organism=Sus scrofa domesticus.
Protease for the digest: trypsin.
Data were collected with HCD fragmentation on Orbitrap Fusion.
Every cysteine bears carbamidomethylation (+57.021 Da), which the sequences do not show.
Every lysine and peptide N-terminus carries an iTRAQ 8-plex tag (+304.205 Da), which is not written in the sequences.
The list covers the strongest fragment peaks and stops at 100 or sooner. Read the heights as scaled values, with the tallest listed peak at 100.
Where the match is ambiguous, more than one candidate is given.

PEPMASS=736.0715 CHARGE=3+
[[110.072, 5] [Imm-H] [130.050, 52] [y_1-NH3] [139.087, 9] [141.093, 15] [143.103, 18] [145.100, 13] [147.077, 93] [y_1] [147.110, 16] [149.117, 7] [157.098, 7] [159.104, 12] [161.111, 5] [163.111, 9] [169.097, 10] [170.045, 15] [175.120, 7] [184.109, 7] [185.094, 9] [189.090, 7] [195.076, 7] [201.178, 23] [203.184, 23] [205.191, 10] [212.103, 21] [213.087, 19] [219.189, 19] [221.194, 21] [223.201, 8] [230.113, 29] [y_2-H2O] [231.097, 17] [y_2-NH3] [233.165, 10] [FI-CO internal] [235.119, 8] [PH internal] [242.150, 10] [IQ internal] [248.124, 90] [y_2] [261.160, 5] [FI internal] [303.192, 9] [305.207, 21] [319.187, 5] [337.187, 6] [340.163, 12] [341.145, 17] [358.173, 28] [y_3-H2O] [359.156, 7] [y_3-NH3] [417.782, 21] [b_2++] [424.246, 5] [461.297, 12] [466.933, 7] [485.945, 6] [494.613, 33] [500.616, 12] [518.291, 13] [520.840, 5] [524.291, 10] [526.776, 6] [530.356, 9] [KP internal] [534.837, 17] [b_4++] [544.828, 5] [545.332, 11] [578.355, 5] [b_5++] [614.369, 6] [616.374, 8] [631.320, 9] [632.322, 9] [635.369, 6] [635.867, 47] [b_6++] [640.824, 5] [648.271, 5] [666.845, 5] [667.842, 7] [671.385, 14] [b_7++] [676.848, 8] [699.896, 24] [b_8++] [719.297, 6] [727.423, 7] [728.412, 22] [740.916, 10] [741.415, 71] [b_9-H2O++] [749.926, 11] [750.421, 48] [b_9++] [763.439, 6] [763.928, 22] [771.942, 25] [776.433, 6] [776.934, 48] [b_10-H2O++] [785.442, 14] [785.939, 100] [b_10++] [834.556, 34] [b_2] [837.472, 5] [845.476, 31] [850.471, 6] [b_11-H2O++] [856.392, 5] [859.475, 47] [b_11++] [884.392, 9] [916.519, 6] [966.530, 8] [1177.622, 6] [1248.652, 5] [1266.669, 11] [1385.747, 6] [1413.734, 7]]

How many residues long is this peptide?
Length: 15 residues.

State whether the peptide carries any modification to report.
Nope.

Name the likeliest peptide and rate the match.
PKPHSDAGTAFIQTQ
How sure: almost certain, 99%

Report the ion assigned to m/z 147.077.
At m/z 147.077 the ion is y_1, which denotes the last residue (Q), charge 1+.

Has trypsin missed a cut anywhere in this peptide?
None.

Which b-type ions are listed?
b2, b4, b5, b6, b7, b8, b9, b10 and b11.

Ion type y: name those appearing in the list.
y1 and y2.